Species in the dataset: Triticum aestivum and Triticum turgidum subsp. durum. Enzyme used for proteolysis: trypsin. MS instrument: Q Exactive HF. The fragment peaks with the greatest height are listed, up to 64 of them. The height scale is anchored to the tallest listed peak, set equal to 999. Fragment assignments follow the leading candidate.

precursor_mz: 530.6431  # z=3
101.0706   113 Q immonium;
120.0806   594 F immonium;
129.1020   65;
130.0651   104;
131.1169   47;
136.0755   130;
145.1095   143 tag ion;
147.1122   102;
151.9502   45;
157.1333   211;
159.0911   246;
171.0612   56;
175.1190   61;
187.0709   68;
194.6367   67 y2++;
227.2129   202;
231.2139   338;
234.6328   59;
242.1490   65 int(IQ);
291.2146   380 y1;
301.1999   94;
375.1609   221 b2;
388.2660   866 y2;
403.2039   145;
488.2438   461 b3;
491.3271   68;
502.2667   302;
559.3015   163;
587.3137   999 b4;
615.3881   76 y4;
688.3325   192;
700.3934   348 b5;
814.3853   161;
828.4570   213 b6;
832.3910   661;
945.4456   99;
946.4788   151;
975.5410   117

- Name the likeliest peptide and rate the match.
  [iTRAQ4plex]-DDLVIQFLNPK[iTRAQ4plex] - 99%

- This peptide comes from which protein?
  Nascent polypeptide-associated complex subunit beta (TRITD_1Bv1G013320, A0A9R0V5H6, Triticum turgidum), residues 62 to 72 (not unique: other genes encoding it, 3).

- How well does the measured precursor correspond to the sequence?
  The calculated m/z is 530.6429, so the error is +0.4 ppm.

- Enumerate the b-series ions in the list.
  b2, b3, b4, b5 and b6.

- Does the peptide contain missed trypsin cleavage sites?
  Zero missed sites.